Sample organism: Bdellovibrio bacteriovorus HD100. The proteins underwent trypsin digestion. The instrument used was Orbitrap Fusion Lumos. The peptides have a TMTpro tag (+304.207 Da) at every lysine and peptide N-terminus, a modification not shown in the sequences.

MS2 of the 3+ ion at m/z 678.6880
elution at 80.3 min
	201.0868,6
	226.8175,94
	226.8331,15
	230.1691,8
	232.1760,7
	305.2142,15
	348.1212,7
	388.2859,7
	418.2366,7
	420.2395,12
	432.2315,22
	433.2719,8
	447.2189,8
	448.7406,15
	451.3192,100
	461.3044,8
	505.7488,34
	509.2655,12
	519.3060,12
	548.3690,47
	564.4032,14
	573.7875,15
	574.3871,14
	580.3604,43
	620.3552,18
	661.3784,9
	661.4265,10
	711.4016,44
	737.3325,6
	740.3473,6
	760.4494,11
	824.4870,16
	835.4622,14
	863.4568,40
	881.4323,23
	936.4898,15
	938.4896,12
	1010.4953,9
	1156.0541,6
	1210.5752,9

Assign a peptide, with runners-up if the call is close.
DVTGWM[+15.9949]AELMEK, probability 99%

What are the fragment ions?
451.3192 y1+; 711.4016 y3+; 580.3604 y2+; 863.4568 b5+; 620.3552 b3+; 824.4870 y4+; 305.2142 intact tag; 936.4898 y5-NH3+; 835.4622 a5+; 519.3060 b2+; 420.2395 b1+; 1010.4953 b6+; 1210.5752 b8+; 348.1212 internal M[+15.9949]AE; 201.0868 internal AE

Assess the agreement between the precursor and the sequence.
Since the calculated m/z is 678.6892, the error works out to -1.8 ppm.

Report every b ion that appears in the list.
b1, b2, b3, b5, b6 and b8.